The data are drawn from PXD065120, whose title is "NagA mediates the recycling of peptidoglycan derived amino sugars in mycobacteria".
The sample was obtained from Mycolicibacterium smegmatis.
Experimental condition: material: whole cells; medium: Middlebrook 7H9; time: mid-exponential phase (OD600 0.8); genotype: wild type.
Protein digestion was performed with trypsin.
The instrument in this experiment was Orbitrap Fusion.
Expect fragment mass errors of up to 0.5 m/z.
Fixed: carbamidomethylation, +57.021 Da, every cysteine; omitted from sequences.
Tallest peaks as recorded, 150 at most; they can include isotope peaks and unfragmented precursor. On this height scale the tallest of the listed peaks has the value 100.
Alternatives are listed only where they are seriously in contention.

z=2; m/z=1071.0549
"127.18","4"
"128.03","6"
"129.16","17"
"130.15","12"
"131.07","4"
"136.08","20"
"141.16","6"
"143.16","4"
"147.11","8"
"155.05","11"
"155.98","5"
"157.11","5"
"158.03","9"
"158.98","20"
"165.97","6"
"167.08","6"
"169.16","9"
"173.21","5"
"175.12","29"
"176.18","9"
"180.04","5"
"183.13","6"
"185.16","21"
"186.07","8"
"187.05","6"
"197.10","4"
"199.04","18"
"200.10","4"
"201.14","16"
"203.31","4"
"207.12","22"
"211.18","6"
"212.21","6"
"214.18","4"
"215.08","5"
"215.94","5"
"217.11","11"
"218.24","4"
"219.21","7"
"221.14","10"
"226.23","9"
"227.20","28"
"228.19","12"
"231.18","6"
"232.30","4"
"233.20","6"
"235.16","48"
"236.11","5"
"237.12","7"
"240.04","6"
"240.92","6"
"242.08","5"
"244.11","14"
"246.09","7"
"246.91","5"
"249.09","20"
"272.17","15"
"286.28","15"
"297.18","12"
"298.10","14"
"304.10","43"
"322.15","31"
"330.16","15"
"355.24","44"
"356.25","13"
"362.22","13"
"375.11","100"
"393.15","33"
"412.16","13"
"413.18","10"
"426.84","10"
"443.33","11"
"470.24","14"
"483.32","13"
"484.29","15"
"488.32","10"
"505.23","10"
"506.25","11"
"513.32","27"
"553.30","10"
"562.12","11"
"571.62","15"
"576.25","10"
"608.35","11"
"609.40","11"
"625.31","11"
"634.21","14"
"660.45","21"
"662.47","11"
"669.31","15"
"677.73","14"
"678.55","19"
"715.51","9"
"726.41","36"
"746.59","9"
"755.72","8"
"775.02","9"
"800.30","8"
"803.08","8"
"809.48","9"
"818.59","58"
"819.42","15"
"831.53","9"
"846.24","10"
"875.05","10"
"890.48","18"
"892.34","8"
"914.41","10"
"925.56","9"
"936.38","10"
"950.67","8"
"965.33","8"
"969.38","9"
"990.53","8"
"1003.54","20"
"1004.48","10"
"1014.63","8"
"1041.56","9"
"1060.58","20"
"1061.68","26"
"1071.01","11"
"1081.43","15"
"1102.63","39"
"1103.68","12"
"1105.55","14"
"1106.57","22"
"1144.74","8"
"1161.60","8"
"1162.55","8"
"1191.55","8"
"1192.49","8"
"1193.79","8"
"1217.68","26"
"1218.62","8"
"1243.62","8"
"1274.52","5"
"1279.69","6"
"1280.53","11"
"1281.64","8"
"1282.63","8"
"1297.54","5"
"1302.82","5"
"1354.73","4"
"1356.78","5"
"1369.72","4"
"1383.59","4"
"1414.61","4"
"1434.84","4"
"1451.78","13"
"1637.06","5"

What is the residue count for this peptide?
Length: 20 residues.

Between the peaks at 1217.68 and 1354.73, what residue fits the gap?
Gap: 137.05 | Match: histidine (H) | Residue mass: 137.06

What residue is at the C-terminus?
R, arginine.

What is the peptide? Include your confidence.
1. SFSAIPSPHDVLTEFPLGAR: 0.99

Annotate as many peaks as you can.
y1 175.12, y2 246.09, y5 513.32, y6 660.45, y8 890.48, y9 1003.54, y10 1102.63, y11 1217.68, y12 1354.73, y13 1451.78, y13 2+ 726.41, y15 2+ 818.59, y16 2+ 875.05, b2 235.16, b3 322.15, b4 393.15, b5 506.25, y13-NH3 1434.84, b2-H2O 217.11, b3-H2O 304.10, b4-H2O 375.11, b5-H2O 488.32, a2 207.12, y9 isotope 1004.48, y10 isotope 1103.68, y11 isotope 1218.62

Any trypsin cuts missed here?
Missed cleavages: none.